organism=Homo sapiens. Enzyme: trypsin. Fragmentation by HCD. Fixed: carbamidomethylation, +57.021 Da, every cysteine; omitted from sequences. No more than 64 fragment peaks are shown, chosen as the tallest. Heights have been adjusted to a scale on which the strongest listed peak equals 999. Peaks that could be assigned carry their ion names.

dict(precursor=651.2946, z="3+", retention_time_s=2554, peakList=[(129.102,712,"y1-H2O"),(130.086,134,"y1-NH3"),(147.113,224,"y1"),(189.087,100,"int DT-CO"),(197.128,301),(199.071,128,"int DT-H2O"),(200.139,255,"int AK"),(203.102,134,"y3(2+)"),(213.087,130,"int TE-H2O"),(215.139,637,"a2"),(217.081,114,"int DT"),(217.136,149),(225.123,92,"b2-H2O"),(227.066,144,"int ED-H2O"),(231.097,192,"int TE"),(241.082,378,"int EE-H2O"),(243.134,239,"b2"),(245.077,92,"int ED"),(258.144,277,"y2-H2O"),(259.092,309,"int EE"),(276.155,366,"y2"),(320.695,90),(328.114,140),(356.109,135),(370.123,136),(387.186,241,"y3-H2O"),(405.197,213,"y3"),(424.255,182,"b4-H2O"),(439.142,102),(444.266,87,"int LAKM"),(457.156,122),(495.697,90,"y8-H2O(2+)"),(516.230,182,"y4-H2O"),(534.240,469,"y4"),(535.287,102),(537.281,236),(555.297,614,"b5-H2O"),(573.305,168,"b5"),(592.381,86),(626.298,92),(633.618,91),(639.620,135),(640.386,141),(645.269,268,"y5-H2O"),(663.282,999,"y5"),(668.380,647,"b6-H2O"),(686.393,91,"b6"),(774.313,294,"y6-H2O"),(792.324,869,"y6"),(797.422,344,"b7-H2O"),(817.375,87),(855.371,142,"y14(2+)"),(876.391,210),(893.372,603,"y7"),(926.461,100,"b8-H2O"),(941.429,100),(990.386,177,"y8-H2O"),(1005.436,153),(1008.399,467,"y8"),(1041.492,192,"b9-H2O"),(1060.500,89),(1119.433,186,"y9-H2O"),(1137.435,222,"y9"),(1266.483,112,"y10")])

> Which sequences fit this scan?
{"ELAKMIEEDTEEEEEK": "very strong"}

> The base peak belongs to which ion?
You are looking at y5 at m/z 663.282, which corresponds to the last 5 residues (EEEEK), charge 1+.

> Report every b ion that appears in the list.
b2, b5 and b6.